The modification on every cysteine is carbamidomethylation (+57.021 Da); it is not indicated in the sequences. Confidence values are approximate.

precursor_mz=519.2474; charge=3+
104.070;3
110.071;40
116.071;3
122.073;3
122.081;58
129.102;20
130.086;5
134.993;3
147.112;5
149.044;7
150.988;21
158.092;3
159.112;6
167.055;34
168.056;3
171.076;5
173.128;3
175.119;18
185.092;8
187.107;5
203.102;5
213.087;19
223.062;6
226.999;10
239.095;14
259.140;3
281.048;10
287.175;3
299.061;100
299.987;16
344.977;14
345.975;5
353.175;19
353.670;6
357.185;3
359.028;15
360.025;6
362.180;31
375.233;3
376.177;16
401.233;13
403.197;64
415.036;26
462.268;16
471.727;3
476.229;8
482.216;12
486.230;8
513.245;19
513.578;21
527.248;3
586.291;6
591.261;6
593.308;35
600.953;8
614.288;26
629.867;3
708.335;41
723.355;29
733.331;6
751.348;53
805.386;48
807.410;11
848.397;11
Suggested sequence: EAREQHPDMSVTR
Reliability: secure, 99%
Explained intensity: 52%
Cleavages seen: 10 of 12
Source protein: Band 4.1-like protein 2 (EPB41L2, O43491)
Measured neutral mass: 1554.720 Da
Fragment assignments:
403.197  y7(2+)
751.348  b6
805.386  y7
708.335  y6
110.071  H immonium
593.308  y5
723.355  a6
614.288  b5
513.578  precursor-18(3+) M+1
213.087  internal PD
513.245  precursor-18(3+)
175.119  y1
462.268  y4
376.177  b6(2+)
482.216  b8(2+)
848.397  b7
185.092  internal PD-28
486.230  b4
476.229  y12(3+)
733.331  b6-18
159.112  internal SV-28
586.291  a5
187.107  internal SV
259.140  y2-17
158.092  y1-17
527.248  y9-17(2+)
471.727  y8(2+)
357.185  b3
375.233  y3

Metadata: Biological source: Homo sapiens. Sample details: run type: fraction series; material: ureter tissue; clinical group: healthy; extract: whole tissue protein extract, OFFGel isoelectric focusing prefractionation, tryptic digest; method: Q Exactive, 120 min reversed-phase gradient, DDA; fraction: OFFGel fraction 2. For digestion, trypsin was used. Peptide fragmentation: HCD.